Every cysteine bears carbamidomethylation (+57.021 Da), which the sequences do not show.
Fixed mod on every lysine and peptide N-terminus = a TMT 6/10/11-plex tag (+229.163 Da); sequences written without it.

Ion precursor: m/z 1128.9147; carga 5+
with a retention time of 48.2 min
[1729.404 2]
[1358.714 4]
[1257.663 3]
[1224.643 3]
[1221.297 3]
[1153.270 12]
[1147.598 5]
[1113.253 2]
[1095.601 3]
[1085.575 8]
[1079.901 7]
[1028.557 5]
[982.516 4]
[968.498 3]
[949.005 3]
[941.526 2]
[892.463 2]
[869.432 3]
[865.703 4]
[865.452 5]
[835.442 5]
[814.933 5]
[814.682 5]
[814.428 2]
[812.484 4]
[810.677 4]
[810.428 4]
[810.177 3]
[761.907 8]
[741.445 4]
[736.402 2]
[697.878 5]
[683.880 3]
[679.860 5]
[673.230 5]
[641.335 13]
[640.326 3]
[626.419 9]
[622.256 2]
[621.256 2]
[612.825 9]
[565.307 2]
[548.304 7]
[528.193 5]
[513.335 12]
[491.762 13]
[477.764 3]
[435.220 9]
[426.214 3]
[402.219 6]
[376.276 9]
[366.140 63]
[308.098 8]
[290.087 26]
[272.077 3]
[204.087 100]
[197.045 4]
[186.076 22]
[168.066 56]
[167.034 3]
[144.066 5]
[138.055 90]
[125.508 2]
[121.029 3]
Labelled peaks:
mz,ion
138.055,HexNAc fragment
144.066,HexNAc fragment
168.066,HexNAc-2H2O
186.076,HexNAc-H2O
204.087,HexNAc
366.140,HexHexNAc
376.276,y1
402.219,b2
426.214,b6-H2O++
435.220,b6++
491.762,b7++
513.335,y2
528.193,Hex2HexNAc
548.304,b8++
565.307,y8++
612.825,b9++
626.419,y3
640.326,b4
641.335,b10++
679.860,y10++
697.878,b11++
736.402,y11++
741.445,y4
761.907,b12++
812.484,y5
814.428,Y0++++
814.682,Y0++++ iso1
814.933,Y0++++ iso2
835.442,b13++
869.432,b6
892.463,b14++
941.526,y6
949.005,b15++
982.516,b7
1028.557,y7
1085.575,Y0+++
1095.601,b8
1153.270,Y1+++
1224.643,b9
1257.663,y9
1358.714,y10
1729.404,Y1++
Candidates:
1. GDTHTQILEGLQFNLTQTSEADIHK plus an N-glycan near 2385 Da; its composition is open, taking the precursor as the M+1 isotope peak (probable)

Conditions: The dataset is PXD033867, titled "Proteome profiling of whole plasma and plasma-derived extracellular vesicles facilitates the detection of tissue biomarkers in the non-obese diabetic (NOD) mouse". Species sampled: Mus musculus. Protein digestion was performed with trypsin. Recorded with HCD fragmentation (instrument: Q Exactive HF).